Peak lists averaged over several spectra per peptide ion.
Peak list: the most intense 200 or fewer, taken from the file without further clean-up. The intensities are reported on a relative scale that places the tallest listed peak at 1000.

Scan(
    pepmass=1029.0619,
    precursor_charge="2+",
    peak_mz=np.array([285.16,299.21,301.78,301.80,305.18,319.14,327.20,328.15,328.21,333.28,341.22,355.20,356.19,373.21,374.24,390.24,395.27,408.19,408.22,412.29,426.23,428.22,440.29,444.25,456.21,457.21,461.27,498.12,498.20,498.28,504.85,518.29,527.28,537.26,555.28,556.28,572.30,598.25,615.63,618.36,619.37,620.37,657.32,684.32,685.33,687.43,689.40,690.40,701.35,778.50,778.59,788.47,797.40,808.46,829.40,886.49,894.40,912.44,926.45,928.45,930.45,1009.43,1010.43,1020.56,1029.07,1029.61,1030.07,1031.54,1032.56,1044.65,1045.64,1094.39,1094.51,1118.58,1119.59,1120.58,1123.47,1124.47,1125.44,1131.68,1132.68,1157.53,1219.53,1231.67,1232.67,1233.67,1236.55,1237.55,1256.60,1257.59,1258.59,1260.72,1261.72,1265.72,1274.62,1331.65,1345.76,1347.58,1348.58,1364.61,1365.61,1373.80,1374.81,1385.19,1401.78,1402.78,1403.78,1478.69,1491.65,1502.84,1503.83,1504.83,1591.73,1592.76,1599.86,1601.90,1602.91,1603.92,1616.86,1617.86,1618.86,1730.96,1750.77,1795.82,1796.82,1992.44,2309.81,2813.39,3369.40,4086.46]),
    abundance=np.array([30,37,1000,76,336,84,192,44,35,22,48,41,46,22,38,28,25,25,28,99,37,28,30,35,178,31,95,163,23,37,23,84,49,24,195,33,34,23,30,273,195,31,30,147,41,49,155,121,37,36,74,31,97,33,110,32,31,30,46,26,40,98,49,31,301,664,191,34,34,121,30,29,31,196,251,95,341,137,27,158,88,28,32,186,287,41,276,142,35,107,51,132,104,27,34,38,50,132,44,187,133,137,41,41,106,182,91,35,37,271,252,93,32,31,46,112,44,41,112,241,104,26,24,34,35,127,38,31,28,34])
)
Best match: PETGAVELESPFILLADKK (prob. 99%)
PTMs: none | Intensity explained: 26% | Species: Escherichia coli | Residues the ladder does not order: P1-T3, G4-A5, P11-F12, D17-K19
Fragment annotation:
| m/z | ion |
|---|---|
| 390.24 | y3 |
| 461.27 | y4 |
| 687.43 | y6 |
| 1044.65 | y9 |
| 1131.68 | y10 |
| 1260.72 | y11 |
| 1373.80 | y12 |
| 1502.84 | y13 |
| 1601.90 | y14 |
| 328.15 | b3 |
| 456.21 | b5 |
| 555.28 | b6 |
| 684.32 | b7 |
| 797.40 | b8 |
| 926.45 | b9 |
| 1257.59 | b12 |
| 373.21 | y3-NH3 |
| 444.25 | y4-NH3 |
| 537.26 | b6-H2O |
| 428.22 | a5 |
| 527.28 | a6 |
| 1020.56 | p-NH3++ |
| 1029.07 | p++ |
| 374.24 | FIL internal |
| 457.21 | b5 13C |
| 556.28 | b6 13C |
| 685.33 | b7 13C |
| 1045.64 | y9 13C |
| 1132.68 | y10 13C |
| 1258.59 | b12 13C |
| 1261.72 | y11 13C |
| 1374.81 | y12 13C |
| 1503.83 | y13 13C |
| 1504.83 | y13 13C2 |
| 1602.91 | y14 13C |
| 1603.92 | y14 13C2 |

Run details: Sample species: Escherichia coli. Note that fragmentation was by HCD.